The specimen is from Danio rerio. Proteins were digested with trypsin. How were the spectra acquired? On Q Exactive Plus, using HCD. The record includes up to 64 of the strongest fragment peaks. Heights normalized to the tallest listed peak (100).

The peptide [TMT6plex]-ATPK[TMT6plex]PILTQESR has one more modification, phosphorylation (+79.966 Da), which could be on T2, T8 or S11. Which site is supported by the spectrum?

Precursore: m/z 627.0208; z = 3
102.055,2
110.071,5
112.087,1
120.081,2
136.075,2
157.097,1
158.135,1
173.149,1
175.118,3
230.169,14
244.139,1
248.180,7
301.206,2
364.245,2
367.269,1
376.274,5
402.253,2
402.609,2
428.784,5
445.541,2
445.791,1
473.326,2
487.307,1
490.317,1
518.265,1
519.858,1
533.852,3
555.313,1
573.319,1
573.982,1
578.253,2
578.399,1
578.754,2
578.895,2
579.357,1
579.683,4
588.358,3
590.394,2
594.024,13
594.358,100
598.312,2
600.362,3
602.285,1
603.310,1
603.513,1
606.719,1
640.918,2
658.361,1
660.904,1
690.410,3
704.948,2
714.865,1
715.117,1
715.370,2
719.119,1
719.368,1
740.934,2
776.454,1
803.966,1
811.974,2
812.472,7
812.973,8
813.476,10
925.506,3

ion(s): b8++ at 640.918 and b9++ at 704.948 | fits: S11 | does not fit: T8. ion(s): b4++ at 428.784, b6++ at 533.852 and b7++ at 590.394 | fits: S11 | does not fit: T2. Modified at S11: [TMT6plex]-ATPK[TMT6plex]PILTQES[Phospho]R.

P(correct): 99%
Labelled peaks: prec-H3PO4+++ 594.358, cleaved tag 230.169, b4++ 428.784, y10-H3PO4++ 690.410, b6++ 533.852, y1+ 175.118, y8-H3PO4+ 925.506, b7++ 590.394, immonium E 102.055, b2+ 402.253, y11-H3PO4++ 740.934, b1+ 301.206, y6-H3PO4+ 715.370, b9++ 704.948, b8++ 640.918, immonium R-NH3 112.087, y5-H3PO4+ 602.285, y2-H3PO4+ 244.139